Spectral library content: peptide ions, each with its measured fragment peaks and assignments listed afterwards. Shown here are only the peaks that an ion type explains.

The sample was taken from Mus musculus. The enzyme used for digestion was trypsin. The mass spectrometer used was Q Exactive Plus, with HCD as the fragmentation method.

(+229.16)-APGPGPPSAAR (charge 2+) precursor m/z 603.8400
<pre>
230.169(1.00) (cleaved tag)
301.206(0.62) (b1)
906.473(0.58) (y10)
273.211(0.56) (a1)
609.353(0.30) (b5)
175.118(0.23) (y1)
455.279(0.14) (b3)
752.402(0.11) (y8)
809.422(0.11) (y9)
155.081(0.10) (PG internal)
299.668(0.10) (y6^2)
598.329(0.09) (y6)
655.348(0.08) (y7)
581.301(0.07) (y6-NH3)
309.153(0.07) (PGPG internal)
889.447(0.07) (y10-NH3)
406.206(0.07) (PGPGP internal)
501.275(0.06) (y5)
376.704(0.06) (y8^2)
158.092(0.05) (y1-NH3)
282.143(0.04) (PPS internal)
264.133(0.04) (PPS-H2O internal)
735.373(0.04) (y8-NH3)
252.133(0.04) (PGP internal)
581.357(0.04) (a5)
353.180(0.04) (PPSA internal)
453.740(0.04) (y10^2)
888.462(0.03) (y10-H2O)
594.833(0.03) (parent-H2O^2)
112.087(0.03) (immonium R-NH3)
398.257(0.02) (b2)
405.215(0.02) (y9^2)
424.216(0.02) (PPSAA internal)
251.142(0.02) (y5^2)
212.102(0.02) (GPG internal)
327.165(0.02) (PSAA internal)
</pre>
Probability correct: 0.99

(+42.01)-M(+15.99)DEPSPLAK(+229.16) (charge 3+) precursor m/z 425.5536
<pre>
447.312(1.00) (y2)
190.053(0.60) (b1)
376.275(0.50) (y1)
560.395(0.26) (y3)
183.149(0.25) (PL-CO internal)
230.169(0.25) (cleaved tag)
245.076(0.22) (DE internal)
657.447(0.16) (y4)
157.097(0.15) (PS-CO internal)
185.092(0.15) (PS internal)
329.227(0.14) (y4^2)
305.079(0.13) (b2)
370.124(0.12) (b3-CH4SO)
162.058(0.10) (a1)
342.129(0.10) (DEP internal)
211.144(0.09) (PL internal)
217.081(0.09) (DE-CO internal)
167.081(0.08) (PS-H2O internal)
434.121(0.06) (b3)
241.081(0.06) (b2-CH4SO)
744.477(0.05) (y5)
102.055(0.02) (immonium E)
324.118(0.02) (DEP-H2O internal)
554.206(0.02) (b5-CH4SO)
282.180(0.02) (PLA internal)
406.126(0.01) (a3)
</pre>
Probability correct: 0.99

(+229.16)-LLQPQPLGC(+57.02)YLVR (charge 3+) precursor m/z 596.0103
<pre>
584.394(1.00) (b3)
456.336(0.65) (b2)
977.518(0.63) (y8)
343.253(0.48) (b1)
226.118(0.40) (QP internal)
230.169(0.30) (cleaved tag)
767.383(0.27) (y6)
175.118(0.21) (y1)
183.148(0.14) (PL-CO internal)
315.258(0.12) (a1)
556.401(0.11) (a3)
880.464(0.09) (y7)
381.120(0.09) (GC(+57.02)Y internal)
101.071(0.09) (immonium Q)
136.075(0.08) (immonium Y)
809.504(0.08) (b5)
198.123(0.07) (QP-CO internal)
428.342(0.06) (a2)
960.494(0.05) (y8-NH3)
567.369(0.05) (b3-NH3)
218.058(0.05) (GC(+57.02) internal)
1088.545(0.04) (y9-NH3)
550.331(0.04) (y4)
428.195(0.04) (PLGC(+57.02) internal)
268.165(0.04) (PLG internal)
274.186(0.04) (y2)
211.143(0.03) (PL internal)
158.092(0.03) (y1-NH3)
494.204(0.03) (LGC(+57.02)Y internal)
781.507(0.03) (a5)
387.269(0.03) (y3)
133.042(0.03) (immonium C(cam))
704.338(0.03) (PLGC(+57.02)YL internal)
277.154(0.03) (YL internal)
591.257(0.02) (PLGC(+57.02)Y internal)
710.361(0.02) (y5)
331.142(0.02) (LGC(+57.02) internal)
</pre>
Probability correct: 0.99